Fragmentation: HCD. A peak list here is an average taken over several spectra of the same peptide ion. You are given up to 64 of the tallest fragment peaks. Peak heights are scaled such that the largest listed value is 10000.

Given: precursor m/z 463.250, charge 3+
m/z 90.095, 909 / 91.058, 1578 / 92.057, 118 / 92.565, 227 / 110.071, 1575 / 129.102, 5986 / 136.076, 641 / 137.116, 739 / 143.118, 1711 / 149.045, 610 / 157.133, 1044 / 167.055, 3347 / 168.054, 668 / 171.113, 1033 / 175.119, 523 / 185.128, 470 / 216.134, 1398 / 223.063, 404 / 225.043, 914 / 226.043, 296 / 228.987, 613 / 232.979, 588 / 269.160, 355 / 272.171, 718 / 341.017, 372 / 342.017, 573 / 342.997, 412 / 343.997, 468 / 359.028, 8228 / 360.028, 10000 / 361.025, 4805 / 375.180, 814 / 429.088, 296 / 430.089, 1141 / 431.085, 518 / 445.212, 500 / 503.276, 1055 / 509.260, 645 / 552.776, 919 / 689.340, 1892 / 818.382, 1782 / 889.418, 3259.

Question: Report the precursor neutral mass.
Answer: Neutral mass = 3 × (m/z − 1.00728) = 1386.728 Da.

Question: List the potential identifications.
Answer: VALSKAEGEKCPR, probability 99%

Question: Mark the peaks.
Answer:
ion	m/z
a2	143.118
b2	171.113
y1	175.119
y2	272.171
y3	375.180
y8(2+)	445.212
y4	503.276
y9(2+)	509.260
y10(2+)	552.776
y6	689.340
y7	818.382
y8	889.418

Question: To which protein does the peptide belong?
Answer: Isoleucine--tRNA ligase (ileS, P00956), residues 891 to 903.

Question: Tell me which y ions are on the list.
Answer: y1, y2, y3, y4, y6, y7, y8, y9 and y10.

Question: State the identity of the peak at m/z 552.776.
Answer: The ion y10(2+) gives the peak at m/z 552.776; it corresponds to the last 10 residues (SKAEGEKCPR), charge 2+.

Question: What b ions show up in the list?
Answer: b2.